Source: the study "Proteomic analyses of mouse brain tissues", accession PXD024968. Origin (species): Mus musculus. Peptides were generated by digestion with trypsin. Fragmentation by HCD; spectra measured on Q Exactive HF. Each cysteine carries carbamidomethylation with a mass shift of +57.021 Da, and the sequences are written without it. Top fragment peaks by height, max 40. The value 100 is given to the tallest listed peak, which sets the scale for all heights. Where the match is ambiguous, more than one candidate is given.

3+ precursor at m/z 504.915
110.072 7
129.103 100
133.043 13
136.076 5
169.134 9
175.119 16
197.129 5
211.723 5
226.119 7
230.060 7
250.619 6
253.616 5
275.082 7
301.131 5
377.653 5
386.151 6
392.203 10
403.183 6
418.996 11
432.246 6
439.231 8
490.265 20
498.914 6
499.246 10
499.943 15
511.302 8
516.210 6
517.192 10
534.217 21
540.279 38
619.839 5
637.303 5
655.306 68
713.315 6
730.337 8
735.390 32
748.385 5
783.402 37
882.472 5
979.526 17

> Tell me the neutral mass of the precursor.
1511.723 Da [(m/z − 1.00728) × 3].

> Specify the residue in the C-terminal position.
R, arginine.

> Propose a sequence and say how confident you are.
CNKMPVKDTTYR - confident, 99%

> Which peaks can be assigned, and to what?
175.119 y1 | 439.231 y3 | 540.279 y4 | 655.306 y5 | 783.402 y6 | 392.203 y6(2+) | 882.472 y7 | 979.526 y8 | 490.265 y8(2+) | 619.839 y10(2+) | 275.082 b2 | 534.217 b4 | 730.337 b6 | 386.151 b3-NH3 | 516.210 b4-H2O | 517.192 b4-NH3 | 713.315 b6-NH3 | 133.043 a1 | 498.914 precursor-H2O(3+) | 499.246 precursor-NH3(3+) | 169.134 int(PV-CO) | 197.129 int(PV) | 136.076 Imm-Y

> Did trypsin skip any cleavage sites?
Yes: after K3 and K7 (2 in all).

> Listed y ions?
y1, y3, y4, y5, y6, y7, y8 and y10.

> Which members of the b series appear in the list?
b2, b4 and b6.